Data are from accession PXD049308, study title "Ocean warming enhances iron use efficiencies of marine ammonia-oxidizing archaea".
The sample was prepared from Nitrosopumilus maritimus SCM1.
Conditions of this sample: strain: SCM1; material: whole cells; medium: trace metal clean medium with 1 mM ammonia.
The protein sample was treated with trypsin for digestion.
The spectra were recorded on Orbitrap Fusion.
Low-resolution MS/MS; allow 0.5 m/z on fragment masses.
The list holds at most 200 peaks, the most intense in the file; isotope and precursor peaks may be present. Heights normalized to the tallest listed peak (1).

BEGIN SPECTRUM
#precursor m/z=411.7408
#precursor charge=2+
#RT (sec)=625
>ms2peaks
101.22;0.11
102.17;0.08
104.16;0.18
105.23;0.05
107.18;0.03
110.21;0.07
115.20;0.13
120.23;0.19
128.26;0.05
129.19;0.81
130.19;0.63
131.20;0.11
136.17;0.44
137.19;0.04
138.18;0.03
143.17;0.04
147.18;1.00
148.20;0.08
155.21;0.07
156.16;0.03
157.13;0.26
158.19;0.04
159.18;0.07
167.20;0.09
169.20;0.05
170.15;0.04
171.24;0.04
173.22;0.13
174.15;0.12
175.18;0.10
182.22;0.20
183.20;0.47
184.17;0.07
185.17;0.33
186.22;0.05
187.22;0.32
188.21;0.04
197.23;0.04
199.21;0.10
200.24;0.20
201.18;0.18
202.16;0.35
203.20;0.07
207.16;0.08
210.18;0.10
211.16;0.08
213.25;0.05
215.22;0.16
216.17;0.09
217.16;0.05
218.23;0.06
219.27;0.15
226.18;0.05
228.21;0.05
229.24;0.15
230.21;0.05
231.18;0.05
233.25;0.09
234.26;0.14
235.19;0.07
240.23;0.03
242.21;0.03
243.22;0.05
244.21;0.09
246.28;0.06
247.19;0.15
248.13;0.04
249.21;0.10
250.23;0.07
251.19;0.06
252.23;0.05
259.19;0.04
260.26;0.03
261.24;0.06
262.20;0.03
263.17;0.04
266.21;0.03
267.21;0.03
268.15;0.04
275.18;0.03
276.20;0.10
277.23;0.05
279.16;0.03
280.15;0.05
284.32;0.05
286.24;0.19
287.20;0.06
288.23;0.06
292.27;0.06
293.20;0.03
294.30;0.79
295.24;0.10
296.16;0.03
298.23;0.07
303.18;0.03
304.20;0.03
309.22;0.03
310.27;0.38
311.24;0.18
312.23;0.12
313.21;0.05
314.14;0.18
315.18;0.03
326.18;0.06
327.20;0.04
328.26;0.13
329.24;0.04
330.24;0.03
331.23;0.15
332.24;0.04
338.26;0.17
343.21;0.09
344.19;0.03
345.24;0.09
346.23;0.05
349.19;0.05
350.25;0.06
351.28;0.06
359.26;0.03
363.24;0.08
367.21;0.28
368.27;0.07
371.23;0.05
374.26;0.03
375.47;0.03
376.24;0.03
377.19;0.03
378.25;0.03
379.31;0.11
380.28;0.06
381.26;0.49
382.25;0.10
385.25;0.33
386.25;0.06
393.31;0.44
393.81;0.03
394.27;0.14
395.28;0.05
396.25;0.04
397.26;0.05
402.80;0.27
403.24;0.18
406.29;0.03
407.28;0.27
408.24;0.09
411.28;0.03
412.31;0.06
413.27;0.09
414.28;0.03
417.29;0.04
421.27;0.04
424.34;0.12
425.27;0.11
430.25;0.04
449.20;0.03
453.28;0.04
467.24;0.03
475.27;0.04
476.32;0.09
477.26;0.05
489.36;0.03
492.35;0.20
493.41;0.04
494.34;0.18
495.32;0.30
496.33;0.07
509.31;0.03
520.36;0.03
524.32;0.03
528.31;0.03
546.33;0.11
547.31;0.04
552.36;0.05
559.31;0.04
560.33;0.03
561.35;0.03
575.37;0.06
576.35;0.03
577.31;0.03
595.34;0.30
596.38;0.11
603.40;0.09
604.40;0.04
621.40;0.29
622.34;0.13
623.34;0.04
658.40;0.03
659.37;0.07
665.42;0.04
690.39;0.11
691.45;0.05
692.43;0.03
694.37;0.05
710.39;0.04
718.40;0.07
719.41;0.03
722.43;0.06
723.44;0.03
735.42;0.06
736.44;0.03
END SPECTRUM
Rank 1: QVTIAYK [high, 98%]
Modifications: none
Formula: C38H63N9O11
Monoisotopic mass: 821.4647 Da
Mass error: +2.8 ppm
Matched intensity: 24%
Bond coverage: 5 of 6
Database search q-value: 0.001
Protein match: Putative [LysW]-lysine/[LysW]-ornithine hydrolase (lysK, A9A1L3)
Residues: 156-162
Stretches of unproven order: Q1-V2
Identified fragments: 101.22 -> a1 | 129.19 -> y1-18 | 136.17 -> Y immonium | 147.18 -> y1 | 200.24 -> a2 | 210.18 -> b2-18 | 228.21 -> b2 | 310.27 -> y2 | 363.24 -> y3-18 | 381.26 -> y3 | 382.25 -> y3 M+1 | 402.80 -> prec-18^2 | 424.34 -> b4-18 | 494.34 -> y4 | 495.32 -> b5-18 | 595.34 -> y5 | 596.38 -> y5 M+1